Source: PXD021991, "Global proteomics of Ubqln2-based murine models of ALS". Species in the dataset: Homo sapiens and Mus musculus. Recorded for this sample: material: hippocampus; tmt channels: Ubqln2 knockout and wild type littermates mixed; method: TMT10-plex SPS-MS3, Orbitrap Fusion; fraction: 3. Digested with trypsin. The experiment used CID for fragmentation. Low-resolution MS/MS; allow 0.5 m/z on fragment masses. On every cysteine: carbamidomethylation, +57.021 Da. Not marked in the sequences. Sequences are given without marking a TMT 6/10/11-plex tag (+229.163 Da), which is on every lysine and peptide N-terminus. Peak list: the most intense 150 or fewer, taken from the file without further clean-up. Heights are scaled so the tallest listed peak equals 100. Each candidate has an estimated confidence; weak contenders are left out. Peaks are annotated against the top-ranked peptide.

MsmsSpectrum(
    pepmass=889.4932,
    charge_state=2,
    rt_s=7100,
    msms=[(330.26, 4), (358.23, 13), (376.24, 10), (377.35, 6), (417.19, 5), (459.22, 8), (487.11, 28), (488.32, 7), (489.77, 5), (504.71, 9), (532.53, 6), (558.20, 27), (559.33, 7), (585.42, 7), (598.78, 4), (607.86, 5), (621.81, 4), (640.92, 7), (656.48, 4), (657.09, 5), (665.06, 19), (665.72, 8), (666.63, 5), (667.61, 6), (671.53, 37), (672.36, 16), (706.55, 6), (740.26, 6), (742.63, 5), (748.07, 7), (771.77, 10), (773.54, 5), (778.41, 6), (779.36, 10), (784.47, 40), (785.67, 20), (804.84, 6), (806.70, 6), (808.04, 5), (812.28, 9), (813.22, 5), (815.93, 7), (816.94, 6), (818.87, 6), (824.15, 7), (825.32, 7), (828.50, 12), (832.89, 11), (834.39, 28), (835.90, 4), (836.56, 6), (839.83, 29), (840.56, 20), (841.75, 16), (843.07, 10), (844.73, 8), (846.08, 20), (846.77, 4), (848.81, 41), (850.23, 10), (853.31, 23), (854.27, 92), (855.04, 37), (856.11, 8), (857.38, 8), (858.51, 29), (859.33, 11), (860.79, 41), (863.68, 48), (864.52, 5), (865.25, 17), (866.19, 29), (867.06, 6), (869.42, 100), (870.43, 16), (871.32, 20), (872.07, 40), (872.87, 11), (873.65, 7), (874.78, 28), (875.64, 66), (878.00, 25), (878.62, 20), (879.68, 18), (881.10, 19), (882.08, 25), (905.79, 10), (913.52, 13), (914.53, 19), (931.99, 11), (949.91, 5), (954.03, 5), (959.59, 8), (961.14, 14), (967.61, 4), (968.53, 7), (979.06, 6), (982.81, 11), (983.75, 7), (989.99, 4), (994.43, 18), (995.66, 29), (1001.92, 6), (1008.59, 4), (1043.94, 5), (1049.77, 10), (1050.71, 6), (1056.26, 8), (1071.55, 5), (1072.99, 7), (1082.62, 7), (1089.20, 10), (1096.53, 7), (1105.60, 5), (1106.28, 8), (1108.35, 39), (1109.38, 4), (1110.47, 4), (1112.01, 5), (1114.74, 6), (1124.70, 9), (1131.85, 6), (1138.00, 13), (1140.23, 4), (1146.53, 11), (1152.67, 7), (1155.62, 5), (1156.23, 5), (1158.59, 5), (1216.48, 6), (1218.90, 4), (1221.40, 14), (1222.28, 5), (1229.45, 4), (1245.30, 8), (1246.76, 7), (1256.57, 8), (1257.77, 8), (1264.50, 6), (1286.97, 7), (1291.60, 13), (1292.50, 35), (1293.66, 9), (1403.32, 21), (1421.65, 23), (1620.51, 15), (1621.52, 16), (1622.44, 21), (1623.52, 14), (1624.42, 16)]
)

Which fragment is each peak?
376.24 -> y1 +K, 665.06 -> y3 +CE, 778.41 -> y4 +L, 865.25 -> y5 +S, 994.43 -> y6 +E, 1291.60 -> y9 +ALI, 358.23 -> b1 +Q, 487.11 -> b2 +E, 558.20 -> b3 +A, 671.53 -> b4 +L, 784.47 -> b5 +I, 913.52 -> b6 +E, 1096.53 -> b8-NH3, 1256.57 -> b9-NH3, 330.26 -> a1, 459.22 -> a2, 559.33 -> b3 M+1, 672.36 -> b4 M+1, 785.67 -> b5 M+1

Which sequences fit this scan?
#1 QEALIESLCEK | 0.99

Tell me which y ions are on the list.
y1, y3, y4, y5, y6 and y9.

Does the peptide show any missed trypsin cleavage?
None present.

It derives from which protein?
Eukaryotic translation initiation factor 3 subunit M (EIF3M, Q7L2H7, Homo sapiens), residues 79 to 89; it is shared, with other genes numbering 1.